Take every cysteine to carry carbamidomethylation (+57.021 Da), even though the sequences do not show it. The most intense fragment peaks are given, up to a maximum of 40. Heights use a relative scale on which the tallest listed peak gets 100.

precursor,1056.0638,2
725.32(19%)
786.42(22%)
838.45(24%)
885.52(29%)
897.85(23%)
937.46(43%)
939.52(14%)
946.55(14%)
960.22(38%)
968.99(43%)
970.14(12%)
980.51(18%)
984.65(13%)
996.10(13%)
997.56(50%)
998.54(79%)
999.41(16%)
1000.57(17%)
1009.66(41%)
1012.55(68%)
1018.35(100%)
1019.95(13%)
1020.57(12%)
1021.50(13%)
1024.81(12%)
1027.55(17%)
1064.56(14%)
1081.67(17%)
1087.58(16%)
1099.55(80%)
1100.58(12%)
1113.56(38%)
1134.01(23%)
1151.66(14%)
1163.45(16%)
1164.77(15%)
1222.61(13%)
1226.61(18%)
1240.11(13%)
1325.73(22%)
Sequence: DKETGVGVVLTPEQIEQLVG
Conf.: very likely, 90%
Calculated monoisotopic mass: 2110.1158 Da
Bond coverage: 4 of 19
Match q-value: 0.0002
Source protein: Probable glutamine--tRNA ligase (qrs1, Q9Y7Y8)
Location: 113-132
Organism: Schizosaccharomyces pombe
Precursor neutral mass: 2110.113 Da
Ions assigned: b11 (1099.55) | b10 (998.54) | y9 (1012.55) | b18(2+) (968.99) | y10 (1113.56) | b9 (885.52) | y12 or b13 (1325.73) | b8 or y7 (786.42) | b10-H2O (980.51) | y11 (1226.61) | b11-H2O (1081.67) | b10 iso1 (999.41) | b11 iso1 (1100.58)

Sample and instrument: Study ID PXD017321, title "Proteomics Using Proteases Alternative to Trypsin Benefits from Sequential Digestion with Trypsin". The origin of the sample is Schizosaccharomyces pombe OY26. Instrument: LTQ Orbitrap Elite, CID. MS2 resolution: low (0.5 m/z tolerance).